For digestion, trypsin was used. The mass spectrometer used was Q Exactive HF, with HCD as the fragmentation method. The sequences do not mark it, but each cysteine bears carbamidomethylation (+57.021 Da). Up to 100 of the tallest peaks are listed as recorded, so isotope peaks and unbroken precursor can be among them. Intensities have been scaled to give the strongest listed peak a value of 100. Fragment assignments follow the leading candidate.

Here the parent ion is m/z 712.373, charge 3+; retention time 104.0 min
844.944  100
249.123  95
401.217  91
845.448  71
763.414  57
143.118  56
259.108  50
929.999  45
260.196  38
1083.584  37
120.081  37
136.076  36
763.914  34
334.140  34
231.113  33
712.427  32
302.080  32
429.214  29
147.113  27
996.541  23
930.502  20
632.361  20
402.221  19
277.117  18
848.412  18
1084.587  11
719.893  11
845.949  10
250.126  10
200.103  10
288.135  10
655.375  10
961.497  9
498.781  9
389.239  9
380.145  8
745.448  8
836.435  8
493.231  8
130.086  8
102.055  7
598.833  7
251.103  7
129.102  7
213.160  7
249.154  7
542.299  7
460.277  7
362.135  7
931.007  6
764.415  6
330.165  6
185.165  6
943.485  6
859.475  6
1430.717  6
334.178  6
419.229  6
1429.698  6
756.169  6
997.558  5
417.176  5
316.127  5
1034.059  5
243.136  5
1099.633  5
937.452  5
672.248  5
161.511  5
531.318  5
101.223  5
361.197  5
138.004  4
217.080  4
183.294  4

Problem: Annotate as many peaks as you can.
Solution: 147.113: y1 +K, 260.196: y2 +I, 389.239: y3 +E, 460.277: y4 +A, 531.318: y5 +A, 632.361: y6 +T, 745.448: y7 +L, 859.475: y8 +N, 996.541: y9 +H, 498.781: y9(2+), 1083.584: y10 +S, 542.299: y10(2+), 598.833: y11(2+) +L, 655.375: y12(2+) +L, 719.893: y13(2+) +E, 763.414: y14(2+) +S, 844.944: y15(2+) +Y, 929.999: y17(2+) +GI, 277.117: b2 +EF, 334.140: b3 +G, 129.102: y1-H2O, 130.086: y1-NH3, 836.435: y15-NH3(2+), 259.108: b2-H2O, 316.127: b3-H2O, 429.214: b4-H2O, 102.055: a1, 249.123: a2, 217.080: int(SE), 243.136: int(EL), 251.103: int(YS), 330.165: int(SEL), 334.178: int(GIY), 362.135: int(YSE-H2O), 380.145: int(YSE), 493.231: int(IYSE), 120.081: Imm-F, 136.076: Imm-Y, 250.126: a2 M+1, 763.914: y14(2+) M+1, 764.415: y14(2+) M+2, 845.448: y15(2+) M+1, 845.949: y15(2+) M+2, 930.502: y17(2+) M+1, 931.007: y17(2+) M+2, 1084.587: y10 M+1

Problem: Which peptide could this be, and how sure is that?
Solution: EFGIYSELLSHNLTAAEIK [secure]

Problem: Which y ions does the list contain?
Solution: y1, y2, y3, y4, y5, y6, y7, y8, y9, y10, y11, y12, y13, y14, y15 and y17.